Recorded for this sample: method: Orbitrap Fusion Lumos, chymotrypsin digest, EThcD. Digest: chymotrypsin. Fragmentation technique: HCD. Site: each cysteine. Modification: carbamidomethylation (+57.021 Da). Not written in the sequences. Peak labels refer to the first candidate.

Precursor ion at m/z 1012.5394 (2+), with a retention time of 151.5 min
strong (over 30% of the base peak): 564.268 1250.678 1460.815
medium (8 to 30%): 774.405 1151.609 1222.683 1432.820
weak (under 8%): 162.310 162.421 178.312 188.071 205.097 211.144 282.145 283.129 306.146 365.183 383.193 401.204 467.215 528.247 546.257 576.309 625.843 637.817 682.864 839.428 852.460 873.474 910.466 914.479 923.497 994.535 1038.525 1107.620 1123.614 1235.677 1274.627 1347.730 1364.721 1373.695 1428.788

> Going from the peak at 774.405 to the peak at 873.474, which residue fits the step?
Observed 99.069, residue mass 99.068, matched to valine (V).

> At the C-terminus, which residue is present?
Tyrosine (Y)

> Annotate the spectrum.
283.129 y2
467.215 y4
564.268 y5
774.405 y7
873.474 y8
1428.788 y13
839.428 b7
910.466 b8
1038.525 b9
1151.609 b10
576.309 b10^2+
1250.678 b11
625.843 b11^2+
1347.730 b12
1460.815 b13
546.257 y5-H2O
1123.614 a10
1222.683 a11
1432.820 a13
211.144 internal PL
282.145 internal PPS
383.193 internal PPST

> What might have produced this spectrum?
#1 [Gln->pyro-Glu]-QLEEISRAQLVPLPPSTY, probability 99%

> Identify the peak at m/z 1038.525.
The annotation at m/z 1038.525 is b9, which stands for the first 9 residues (QLEEISRAQ), charge 1+.

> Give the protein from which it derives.
Alpha-2-HS-glycoprotein (AHSG, P02765), residues 181 to 198.

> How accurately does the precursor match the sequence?
The theoretical m/z is 1012.5386, which gives an error of +0.8 ppm.